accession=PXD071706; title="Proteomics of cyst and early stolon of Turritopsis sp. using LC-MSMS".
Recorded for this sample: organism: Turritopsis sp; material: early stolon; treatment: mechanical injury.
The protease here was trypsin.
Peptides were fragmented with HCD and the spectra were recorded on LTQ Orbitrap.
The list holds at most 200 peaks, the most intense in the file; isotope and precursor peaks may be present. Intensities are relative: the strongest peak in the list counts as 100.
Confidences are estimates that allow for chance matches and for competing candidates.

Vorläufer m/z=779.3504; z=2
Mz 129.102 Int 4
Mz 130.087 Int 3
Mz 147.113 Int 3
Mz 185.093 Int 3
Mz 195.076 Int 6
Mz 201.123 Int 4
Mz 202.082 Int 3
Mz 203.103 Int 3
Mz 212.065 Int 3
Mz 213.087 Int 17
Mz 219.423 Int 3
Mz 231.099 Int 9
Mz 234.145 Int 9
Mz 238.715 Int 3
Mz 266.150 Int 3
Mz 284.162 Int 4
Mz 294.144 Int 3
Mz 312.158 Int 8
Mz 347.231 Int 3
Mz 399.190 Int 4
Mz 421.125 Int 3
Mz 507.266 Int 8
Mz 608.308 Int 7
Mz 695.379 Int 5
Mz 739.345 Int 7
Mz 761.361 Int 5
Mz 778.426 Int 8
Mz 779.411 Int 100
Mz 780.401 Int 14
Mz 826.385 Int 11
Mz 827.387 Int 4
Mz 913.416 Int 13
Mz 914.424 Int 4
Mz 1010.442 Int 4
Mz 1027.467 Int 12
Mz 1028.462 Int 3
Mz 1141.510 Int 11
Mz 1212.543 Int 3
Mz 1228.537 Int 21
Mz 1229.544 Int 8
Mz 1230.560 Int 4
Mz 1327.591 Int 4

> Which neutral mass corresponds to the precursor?
Result 1556.686 Da; calc: (m/z − 1.00728) × 2.

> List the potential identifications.
ETVSEVSSMTC[Carbamidomethyl]LSK
Posterior probability: 0.90
Lower-ranked matches: none close

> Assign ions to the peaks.
y11 1228.537, b2-H2O 213.087, y8 913.416, y7 826.385, y10 1141.510, b2 231.099, y2 234.145, y4 507.266, y11 iso1 1229.544, b3-H2O 312.158, y5 608.308, y6 739.345, y7 iso1 827.387, y8 iso1 914.424, y1-H2O 129.102, internal TV 201.123, b4-H2O 399.190, y3 347.231, y1 147.113, a2 203.103, y1-NH3 130.087

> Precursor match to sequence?
The expected m/z is 779.3604, making the error -12.8 ppm.